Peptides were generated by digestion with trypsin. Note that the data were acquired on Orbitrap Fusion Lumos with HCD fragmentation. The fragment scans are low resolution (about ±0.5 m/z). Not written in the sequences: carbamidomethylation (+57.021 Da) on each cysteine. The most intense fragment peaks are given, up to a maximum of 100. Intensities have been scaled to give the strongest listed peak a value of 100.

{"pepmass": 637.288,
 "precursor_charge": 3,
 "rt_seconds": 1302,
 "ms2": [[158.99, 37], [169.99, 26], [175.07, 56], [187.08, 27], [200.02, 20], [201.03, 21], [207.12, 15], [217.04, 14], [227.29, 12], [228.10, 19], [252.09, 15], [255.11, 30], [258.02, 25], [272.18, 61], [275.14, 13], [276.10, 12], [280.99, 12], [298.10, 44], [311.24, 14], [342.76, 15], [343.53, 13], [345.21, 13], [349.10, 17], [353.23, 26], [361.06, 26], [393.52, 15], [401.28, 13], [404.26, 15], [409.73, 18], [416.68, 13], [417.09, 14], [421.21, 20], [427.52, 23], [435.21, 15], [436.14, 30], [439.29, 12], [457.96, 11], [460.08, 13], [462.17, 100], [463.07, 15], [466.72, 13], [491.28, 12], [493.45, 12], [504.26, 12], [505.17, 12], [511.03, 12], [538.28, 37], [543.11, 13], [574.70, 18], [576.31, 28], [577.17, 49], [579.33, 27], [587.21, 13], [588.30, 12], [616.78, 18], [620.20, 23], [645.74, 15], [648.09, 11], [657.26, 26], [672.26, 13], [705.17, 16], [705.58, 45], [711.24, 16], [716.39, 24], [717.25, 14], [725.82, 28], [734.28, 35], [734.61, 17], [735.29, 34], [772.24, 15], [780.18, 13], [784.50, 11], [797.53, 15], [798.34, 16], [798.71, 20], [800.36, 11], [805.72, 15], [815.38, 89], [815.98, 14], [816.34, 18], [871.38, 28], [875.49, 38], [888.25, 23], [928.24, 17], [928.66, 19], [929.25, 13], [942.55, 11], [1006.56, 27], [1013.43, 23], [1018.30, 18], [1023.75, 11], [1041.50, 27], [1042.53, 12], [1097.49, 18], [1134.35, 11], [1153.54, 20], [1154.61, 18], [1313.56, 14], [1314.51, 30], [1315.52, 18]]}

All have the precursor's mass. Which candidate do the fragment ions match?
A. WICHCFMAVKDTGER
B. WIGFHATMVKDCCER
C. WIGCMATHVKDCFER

Pick A, WICHCFMAVKDTGER. How many b and y ions does each candidate match? 14 for A, 4 for B and 5 for C.

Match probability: 99%
Fragment ions: 462.17 [y4]; 272.18 [a2]; 175.07 [y1]; 577.17 [y5]; 705.58 [y6]; 875.49 [y8]; 158.99 [imm. W]; 725.82 [y12(2+)]; 1006.56 [y9]; 361.06 [y3]; 657.26 [y11(2+)]; 1153.54 [y10]; 1154.61 [y10 isotope]; 463.07 [y4 isotope]; 805.72 [y13(2+)]; 1313.56 [y11]; 460.08 [b3]